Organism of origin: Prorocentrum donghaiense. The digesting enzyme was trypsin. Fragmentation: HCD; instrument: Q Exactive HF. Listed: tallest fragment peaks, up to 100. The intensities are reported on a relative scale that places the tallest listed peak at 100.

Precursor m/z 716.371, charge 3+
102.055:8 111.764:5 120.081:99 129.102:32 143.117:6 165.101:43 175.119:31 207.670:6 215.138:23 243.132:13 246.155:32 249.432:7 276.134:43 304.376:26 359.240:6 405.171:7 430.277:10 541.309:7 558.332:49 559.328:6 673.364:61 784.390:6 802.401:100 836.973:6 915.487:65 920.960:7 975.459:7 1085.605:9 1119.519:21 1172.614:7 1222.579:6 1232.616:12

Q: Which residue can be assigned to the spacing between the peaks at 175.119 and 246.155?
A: Observed 71.036, residue mass 71.037, matched to alanine (A).

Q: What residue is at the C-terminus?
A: R = arginine.

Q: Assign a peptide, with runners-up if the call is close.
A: FQEAKEELSGLLEDQALAR (prob. 0.99)

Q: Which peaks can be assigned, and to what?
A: 102.055 = Imm-E; 120.081 = Imm-F; 175.119 = y(1); 215.138 = EL-CO internal; 243.132 = EL internal; 246.155 = y(2); 276.134 = b(2); 359.240 = y(3); 405.171 = b(3); 430.277 = y(4); 541.309 = y(5)-NH3; 558.332 = y(5); 673.364 = y(6); 784.390 = y(7)-H2O; 802.401 = y(7); 915.487 = y(8); 975.459 = b(8); 1085.605 = y(10); 1119.519 = b(10); 1172.614 = y(11); 1232.616 = b(11)

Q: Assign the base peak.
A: The m/z 802.401 peak is y(7), meaning the last 7 residues (EDQALAR), charge 1+.

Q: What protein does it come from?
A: Uncharacterized protein (PCOR1329_LOCUS34913, A0ABN9T3J5, Prorocentrum cordatum), residues 72 to 90.

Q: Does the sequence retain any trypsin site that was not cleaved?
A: Cleavage did not occur after K5; the total is 1.